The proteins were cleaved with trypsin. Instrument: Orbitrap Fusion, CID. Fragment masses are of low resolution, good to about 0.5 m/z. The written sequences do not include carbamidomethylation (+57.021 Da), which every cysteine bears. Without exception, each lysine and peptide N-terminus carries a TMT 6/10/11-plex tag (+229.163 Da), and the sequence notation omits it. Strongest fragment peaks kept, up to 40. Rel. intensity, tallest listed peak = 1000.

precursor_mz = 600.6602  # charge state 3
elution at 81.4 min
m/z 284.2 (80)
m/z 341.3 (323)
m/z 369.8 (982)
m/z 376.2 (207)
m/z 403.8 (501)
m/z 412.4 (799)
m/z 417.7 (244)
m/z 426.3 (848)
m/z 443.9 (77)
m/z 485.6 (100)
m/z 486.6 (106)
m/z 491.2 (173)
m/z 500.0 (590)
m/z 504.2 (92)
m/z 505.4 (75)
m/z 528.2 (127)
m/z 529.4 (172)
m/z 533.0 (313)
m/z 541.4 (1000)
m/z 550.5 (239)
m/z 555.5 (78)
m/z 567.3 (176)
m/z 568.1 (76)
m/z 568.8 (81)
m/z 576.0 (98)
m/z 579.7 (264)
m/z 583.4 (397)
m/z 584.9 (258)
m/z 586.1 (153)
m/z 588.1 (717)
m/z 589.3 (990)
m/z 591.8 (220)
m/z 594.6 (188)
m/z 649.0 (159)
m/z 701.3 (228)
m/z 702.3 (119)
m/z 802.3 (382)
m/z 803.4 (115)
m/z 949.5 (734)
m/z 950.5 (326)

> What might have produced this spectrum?
LSHNGIFTLYSYR
Est. probability: 99%
Alternatives: none close

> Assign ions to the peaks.
541.4 → b8-H2O(2+)
369.8 → b5(2+)
426.3 → b6(2+)
949.5 → y7
588.1 → y4
500.0 → b7(2+)
802.3 → y6
950.5 → y7 isotope
341.3 → b4(2+)
417.7 → b6-NH3(2+) or b6-H2O(2+)
550.5 → b8(2+)
701.3 → y5
594.6 → precursor-H2O(3+)
567.3 → b3
491.2 → b7-NH3(2+) or b7-H2O(2+)
702.3 → y5 isotope
803.4 → y6 isotope
486.6 → y12(3+)
284.2 → b3(2+)
568.1 → b3 isotope

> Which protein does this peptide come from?
Presequence protease, mitochondrial (PITRM1, Q5JRX3), residues 912 to 924.